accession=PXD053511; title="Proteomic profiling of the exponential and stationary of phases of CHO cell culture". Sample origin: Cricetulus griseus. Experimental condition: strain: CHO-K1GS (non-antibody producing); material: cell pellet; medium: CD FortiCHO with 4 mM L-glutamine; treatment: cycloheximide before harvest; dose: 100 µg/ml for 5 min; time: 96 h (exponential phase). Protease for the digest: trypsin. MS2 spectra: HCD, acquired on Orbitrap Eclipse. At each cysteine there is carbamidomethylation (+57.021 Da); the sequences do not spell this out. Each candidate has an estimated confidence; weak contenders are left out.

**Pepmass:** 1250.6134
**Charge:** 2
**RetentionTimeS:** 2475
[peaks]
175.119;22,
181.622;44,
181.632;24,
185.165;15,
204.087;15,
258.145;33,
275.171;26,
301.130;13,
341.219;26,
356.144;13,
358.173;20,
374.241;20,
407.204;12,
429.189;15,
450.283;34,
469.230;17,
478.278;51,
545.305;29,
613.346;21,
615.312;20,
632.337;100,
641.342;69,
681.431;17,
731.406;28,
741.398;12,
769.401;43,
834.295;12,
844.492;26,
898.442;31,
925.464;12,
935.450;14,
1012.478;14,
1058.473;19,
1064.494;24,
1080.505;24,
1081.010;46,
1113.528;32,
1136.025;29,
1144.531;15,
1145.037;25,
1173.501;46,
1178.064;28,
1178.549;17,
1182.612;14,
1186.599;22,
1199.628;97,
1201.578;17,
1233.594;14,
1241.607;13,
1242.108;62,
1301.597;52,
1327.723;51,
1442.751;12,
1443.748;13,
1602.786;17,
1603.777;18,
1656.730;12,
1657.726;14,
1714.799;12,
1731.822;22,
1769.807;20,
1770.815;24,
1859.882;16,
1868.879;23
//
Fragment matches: a2 (185.17), y2-NH3 (258.15), y2 (275.17), internal HY (301.13), b3 (341.22), internal PEE (356.14), internal VSGN (358.17), y3 (374.24), internal QHY (429.19), a4 (450.28), internal PEEL (469.23), b4 (478.28), y5 (545.31), a5 (613.35), y6-NH3 (615.31), y6 (632.34), b5 (641.34), y7 (731.41), b6 (769.40), y8 (844.49), b7 (898.44), b8 (1058.47), y18++ (1080.51), y18++ isotope (1081.01), b19++ (1113.53), y19-NH3++ (1136.03), y19++ (1144.53), y19++ isotope (1145.04), b9 (1173.50), y11-NH3 (1182.61), y11 (1199.63), prec-H2O++ (1241.61), prec-NH3++ (1242.11), b10 (1301.60), y12 (1327.72), y13 (1442.75), y13 isotope (1443.75), y14 (1602.79), y14 isotope (1603.78), b13 (1656.73), b13 isotope (1657.73), y15-NH3 (1714.80), y15 (1731.82), b14 (1769.81), b14 isotope (1770.82), y16 (1859.88), b15 (1868.88)
Match: VLQHYQECDKPEELVSGNVQK
Confidence: high
Other contenders: nothing close
Mods: only the fixed ones
Monoisotopic mass: 2499.2064 Da
Precursor error: +2.3 ppm
Share of listed intensity explained: 81%
Backbone bonds with an ion: 15 of 20
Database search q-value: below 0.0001
Precursor neutral mass: 2499.212 Da